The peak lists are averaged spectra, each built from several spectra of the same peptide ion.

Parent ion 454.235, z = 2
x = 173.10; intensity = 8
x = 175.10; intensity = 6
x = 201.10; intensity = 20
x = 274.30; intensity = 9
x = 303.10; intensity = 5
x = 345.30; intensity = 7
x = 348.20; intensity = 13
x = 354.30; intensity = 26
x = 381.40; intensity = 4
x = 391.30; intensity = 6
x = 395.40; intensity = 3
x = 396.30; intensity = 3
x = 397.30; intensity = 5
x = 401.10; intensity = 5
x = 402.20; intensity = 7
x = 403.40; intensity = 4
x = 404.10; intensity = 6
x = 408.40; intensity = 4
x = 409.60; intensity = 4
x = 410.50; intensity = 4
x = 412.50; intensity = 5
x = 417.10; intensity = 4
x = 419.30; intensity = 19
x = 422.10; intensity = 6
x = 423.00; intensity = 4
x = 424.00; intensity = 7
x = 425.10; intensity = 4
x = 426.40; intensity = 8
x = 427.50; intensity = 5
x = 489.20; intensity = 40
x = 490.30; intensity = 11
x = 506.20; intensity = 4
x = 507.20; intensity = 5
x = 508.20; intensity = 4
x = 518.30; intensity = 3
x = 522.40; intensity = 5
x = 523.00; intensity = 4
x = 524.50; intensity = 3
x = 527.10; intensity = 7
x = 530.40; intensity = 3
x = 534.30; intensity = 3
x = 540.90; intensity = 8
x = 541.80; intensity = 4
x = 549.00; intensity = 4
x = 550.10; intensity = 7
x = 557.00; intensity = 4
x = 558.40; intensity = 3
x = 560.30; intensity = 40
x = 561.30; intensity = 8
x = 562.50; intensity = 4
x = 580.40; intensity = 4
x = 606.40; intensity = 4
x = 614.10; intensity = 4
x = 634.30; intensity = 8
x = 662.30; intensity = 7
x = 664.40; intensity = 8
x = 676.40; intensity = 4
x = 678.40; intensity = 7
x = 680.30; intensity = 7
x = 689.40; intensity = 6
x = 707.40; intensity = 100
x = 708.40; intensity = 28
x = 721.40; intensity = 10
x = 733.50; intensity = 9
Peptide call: AEFASQVR
Estimated confidence: 0.99
Formula: C39H62N12O13; Bond coverage: 6 of 7; Protein: Fatty acid oxidation complex subunit alpha (fadJ, P77399)
Labelled peaks:
x = 173.10; intensity = 8; assignment = a2
x = 175.10; intensity = 6; assignment = y1
x = 201.10; intensity = 20; assignment = b2
x = 274.30; intensity = 9; assignment = y2
x = 303.10; intensity = 5; assignment = none
x = 345.30; intensity = 7; assignment = none
x = 348.20; intensity = 13; assignment = b3
x = 354.30; intensity = 26; assignment = y6^2
x = 381.40; intensity = 4; assignment = none
x = 391.30; intensity = 6; assignment = none
x = 395.40; intensity = 3; assignment = none
x = 396.30; intensity = 3; assignment = none
x = 397.30; intensity = 5; assignment = none
x = 401.10; intensity = 5; assignment = none
x = 402.20; intensity = 7; assignment = none
x = 403.40; intensity = 4; assignment = none
x = 404.10; intensity = 6; assignment = none
x = 408.40; intensity = 4; assignment = none
x = 409.60; intensity = 4; assignment = none
x = 410.50; intensity = 4; assignment = none
x = 412.50; intensity = 5; assignment = none
x = 417.10; intensity = 4; assignment = none
x = 419.30; intensity = 19; assignment = b4
x = 422.10; intensity = 6; assignment = none
x = 423.00; intensity = 4; assignment = none
x = 424.00; intensity = 7; assignment = none
x = 425.10; intensity = 4; assignment = none
x = 426.40; intensity = 8; assignment = none
x = 427.50; intensity = 5; assignment = none
x = 489.20; intensity = 40; assignment = y4
x = 490.30; intensity = 11; assignment = y4 13C
x = 506.20; intensity = 4; assignment = b5
x = 507.20; intensity = 5; assignment = none
x = 508.20; intensity = 4; assignment = none
x = 518.30; intensity = 3; assignment = none
x = 522.40; intensity = 5; assignment = none
x = 523.00; intensity = 4; assignment = none
x = 524.50; intensity = 3; assignment = none
x = 527.10; intensity = 7; assignment = none
x = 530.40; intensity = 3; assignment = none
x = 534.30; intensity = 3; assignment = none
x = 540.90; intensity = 8; assignment = none
x = 541.80; intensity = 4; assignment = none
x = 549.00; intensity = 4; assignment = none
x = 550.10; intensity = 7; assignment = none
x = 557.00; intensity = 4; assignment = none
x = 558.40; intensity = 3; assignment = none
x = 560.30; intensity = 40; assignment = y5
x = 561.30; intensity = 8; assignment = y5 13C
x = 562.50; intensity = 4; assignment = none
x = 580.40; intensity = 4; assignment = none
x = 606.40; intensity = 4; assignment = none
x = 614.10; intensity = 4; assignment = none
x = 634.30; intensity = 8; assignment = b6
x = 662.30; intensity = 7; assignment = none
x = 664.40; intensity = 8; assignment = none
x = 676.40; intensity = 4; assignment = none
x = 678.40; intensity = 7; assignment = none
x = 680.30; intensity = 7; assignment = none
x = 689.40; intensity = 6; assignment = y6-18
x = 707.40; intensity = 100; assignment = y6
x = 708.40; intensity = 28; assignment = y6 13C
x = 721.40; intensity = 10; assignment = none
x = 733.50; intensity = 9; assignment = b7

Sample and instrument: Sample origin: Escherichia coli. Which fragmentation method? CID. MS2 resolution: low (0.5 m/z tolerance).